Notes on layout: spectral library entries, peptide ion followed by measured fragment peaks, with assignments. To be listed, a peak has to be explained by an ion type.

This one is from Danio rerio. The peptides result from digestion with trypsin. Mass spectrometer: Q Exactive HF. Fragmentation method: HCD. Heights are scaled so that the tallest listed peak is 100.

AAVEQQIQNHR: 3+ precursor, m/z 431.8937
	554.280=100.0 (y4)
	143.081=52.1 (b2)
	795.424=45.3 (y6)
	426.222=42.4 (y3)
	453.734=35.6 (y7-17^2)
	526.766=32.9 (y8^2)
	667.363=32.7 (y5)
	175.118=29.7 (y1)
Certainty: 0.99

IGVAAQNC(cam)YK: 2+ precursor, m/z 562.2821
	854.385=100.0 (y7)
	1010.477=62.2 (y9)
	783.345=59.7 (y6)
	171.113=43.6 (b2)
	712.310=23.3 (y5)
	270.183=22.7 (b3)
	584.249=19.9 (y4)
	953.451=13.5 (y8)
	143.118=13.0 (a2)
	470.209=10.5 (y3)
	228.135=10.4 (int GVA)
	299.174=10.4 (int GVAA)
	695.284=10.0 (y5-17)
	147.113=9.6 (y1)
	157.098=7.2 (int GV)
	341.219=5.8 (b4)
	313.226=5.8 (a4)
Certainty: 0.99

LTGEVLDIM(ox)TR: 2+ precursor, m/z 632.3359
	764.397=100.0 (y6)
	1049.532=74.8 (y9)
	651.313=73.6 (y5)
	187.144=66.8 (a2)
	863.470=60.1 (y7)
	215.139=50.7 (b2)
	700.402=48.3 (y6-64)
	985.531=44.7 (y9-64)
	799.466=39.1 (y7-64)
	536.284=34.8 (y4)
	288.118=27.1 (int TGE)
	472.284=24.9 (y4-64)
	401.204=23.9 (b4)
	587.312=21.7 (y5-64)
	254.149=21.3 (b3-18)
	159.077=20.4 (int TG)
	387.186=18.7 (int TGEV)
	286.140=18.1 (int GEV)
	383.194=16.0 (b4-18)
	423.201=15.2 (y3)
	1150.576=13.5 (y10)
	187.071=12.3 (int GE)
	746.394=11.6 (y6-18)
	229.119=9.4 (int EV)
Certainty: 0.99